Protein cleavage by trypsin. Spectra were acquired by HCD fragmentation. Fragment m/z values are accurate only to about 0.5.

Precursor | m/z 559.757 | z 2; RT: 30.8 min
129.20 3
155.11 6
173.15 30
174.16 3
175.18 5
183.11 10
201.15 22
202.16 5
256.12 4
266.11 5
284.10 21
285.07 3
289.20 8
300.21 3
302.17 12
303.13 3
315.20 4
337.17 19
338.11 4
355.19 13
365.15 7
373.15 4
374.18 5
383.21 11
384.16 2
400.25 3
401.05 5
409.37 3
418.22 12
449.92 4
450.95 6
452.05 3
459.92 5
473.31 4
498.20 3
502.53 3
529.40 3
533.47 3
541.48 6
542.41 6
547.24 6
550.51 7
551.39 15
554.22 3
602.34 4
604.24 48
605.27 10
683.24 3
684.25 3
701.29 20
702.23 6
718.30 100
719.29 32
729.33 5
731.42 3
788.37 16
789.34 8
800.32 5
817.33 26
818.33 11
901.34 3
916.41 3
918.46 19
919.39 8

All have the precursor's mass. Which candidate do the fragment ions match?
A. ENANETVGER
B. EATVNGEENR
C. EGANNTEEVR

Answer: B
Matched b and y fragment ions: 3 for A, 14 for B and 2 for C.

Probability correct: 99%
Identified fragments: 173.15 (a(2)), 175.18 (y(1)), 183.11 (b(2)-H2O), 201.15 (b(2)), 284.10 (b(3)-H2O), 289.20 (y(2)), 302.17 (b(3)), 373.15 (a(4)), 383.21 (b(4)-H2O), 384.16 (b(4)-H2O isotope), 418.22 (y(3)), 498.20 (b(5)-NH3), 547.24 (y(4)), 554.22 (b(6)-H2O), 604.24 (y(5)), 605.27 (y(5) isotope), 683.24 (b(7)-H2O), 701.29 (b(7)), 702.23 (b(7) isotope), 718.30 (y(6)), 719.29 (y(6) isotope), 817.33 (y(7)), 818.33 (y(7) isotope), 916.41 (a(9)), 918.46 (y(8)), 919.39 (y(8) isotope)